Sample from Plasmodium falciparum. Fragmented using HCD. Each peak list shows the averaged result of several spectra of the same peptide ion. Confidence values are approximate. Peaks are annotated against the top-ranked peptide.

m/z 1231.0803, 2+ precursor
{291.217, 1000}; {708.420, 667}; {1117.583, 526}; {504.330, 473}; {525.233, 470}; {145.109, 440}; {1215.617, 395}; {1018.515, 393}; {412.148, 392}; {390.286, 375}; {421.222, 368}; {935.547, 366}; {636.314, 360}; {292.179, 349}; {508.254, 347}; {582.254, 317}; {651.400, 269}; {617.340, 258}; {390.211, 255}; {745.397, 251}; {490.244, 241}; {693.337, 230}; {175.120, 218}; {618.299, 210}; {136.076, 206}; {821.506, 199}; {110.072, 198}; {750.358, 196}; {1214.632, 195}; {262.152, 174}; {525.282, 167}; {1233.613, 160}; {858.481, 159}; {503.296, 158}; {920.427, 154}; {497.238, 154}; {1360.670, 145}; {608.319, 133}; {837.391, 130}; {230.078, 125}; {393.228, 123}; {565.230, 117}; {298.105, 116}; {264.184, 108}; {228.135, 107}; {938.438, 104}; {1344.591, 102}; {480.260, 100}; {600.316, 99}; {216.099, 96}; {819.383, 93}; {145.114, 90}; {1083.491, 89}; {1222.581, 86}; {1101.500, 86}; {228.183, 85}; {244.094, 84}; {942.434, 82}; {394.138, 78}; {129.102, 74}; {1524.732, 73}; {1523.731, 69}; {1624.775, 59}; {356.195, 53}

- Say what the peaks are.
  - 1117.583: y9
- 145.109: tag ion
- 1018.515: y8
- 421.222: b2
- 636.314: b4
- 292.179: b1
- 508.254: b3
- 617.340: y5
- 390.211: y3
- 745.397: y6
- 490.244: b3-H2O
- 693.337: b5
- 175.120: y1
- 618.299: b4-H2O
- 136.076: immonium Y
- 750.358: b6
- 262.152: y2
- 858.481: y7
- 503.296: y4
- 920.427: b8-H2O
- 1360.670: y11
- 608.319: a4
- 837.391: b7
- 393.228: a2
- 264.184: a1
- 228.135: internal-NI
- 938.438: b8
- 1344.591: b11
- 480.260: a3
- 600.316: y5-NH3
- 216.099: internal-SQ
- 819.383: b7-H2O
- 1083.491: b9-H2O
- 1222.581: prec-NH3^2
- 1101.500: b9
- 244.094: internal-QD
- 1524.732: y12 isotope
- 1523.731: y12
- 1624.775: y13
- 356.195: internal-LQN

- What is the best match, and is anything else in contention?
  [+144.1021]-FESQGGSTYQDVC[+57.0215]LQNIQSR, very high

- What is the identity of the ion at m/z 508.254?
  mz=508.254; ion=b3; description=the first 3 residues (FES), charge 1+

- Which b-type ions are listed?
  b1, b2, b3, b4, b5, b6, b7, b8, b9 and b11.

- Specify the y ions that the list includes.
  y1, y2, y3, y4, y5, y6, y7, y8, y9, y11, y12 and y13.